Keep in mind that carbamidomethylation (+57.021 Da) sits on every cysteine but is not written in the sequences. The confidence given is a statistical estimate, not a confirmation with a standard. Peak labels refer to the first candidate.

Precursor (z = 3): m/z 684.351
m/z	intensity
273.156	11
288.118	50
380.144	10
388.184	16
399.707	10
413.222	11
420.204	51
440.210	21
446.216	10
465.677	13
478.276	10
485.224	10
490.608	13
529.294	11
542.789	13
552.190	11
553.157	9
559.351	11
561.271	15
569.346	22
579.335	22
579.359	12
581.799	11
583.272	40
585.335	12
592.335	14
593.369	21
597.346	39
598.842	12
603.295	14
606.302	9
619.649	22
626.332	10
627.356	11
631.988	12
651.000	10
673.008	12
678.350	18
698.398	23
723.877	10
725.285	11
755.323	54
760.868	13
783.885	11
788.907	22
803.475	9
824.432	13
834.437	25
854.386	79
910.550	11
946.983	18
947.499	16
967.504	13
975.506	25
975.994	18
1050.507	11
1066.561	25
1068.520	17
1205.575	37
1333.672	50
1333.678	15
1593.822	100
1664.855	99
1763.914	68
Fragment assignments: 420.204 = y4, 583.272 = y5, 755.323 = y7, 854.386 = y8, 1068.520 = y10, 1205.575 = y11, 603.295 = y11++, 1333.672 = y12, 723.877 = y13++, 1593.822 = y14, 1664.855 = y15, 1763.914 = y16, 946.983 = y17++, 975.506 = y18++, 288.118 = b3, 542.789 = b10++, 1050.507 = y10-H2O, 788.907 = y14-NH3++, 824.432 = y15-NH3++, 440.210 = b5-H2O, 1066.561 = b10-H2O, 678.350 = precursor-H2O+++, 380.144 = internal-DYT
Assignment: TGEVAFIKHTIVGDYTDGK
P(correct): 99%
Chemical formula: C92H143N23O30
Theoretical neutral mass: 2050.0371 Da
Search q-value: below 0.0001
Observed mass: 2050.031 Da

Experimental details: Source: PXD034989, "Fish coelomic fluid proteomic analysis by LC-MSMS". The protein sample was treated with trypsin for digestion. Run on timsTOF Pro.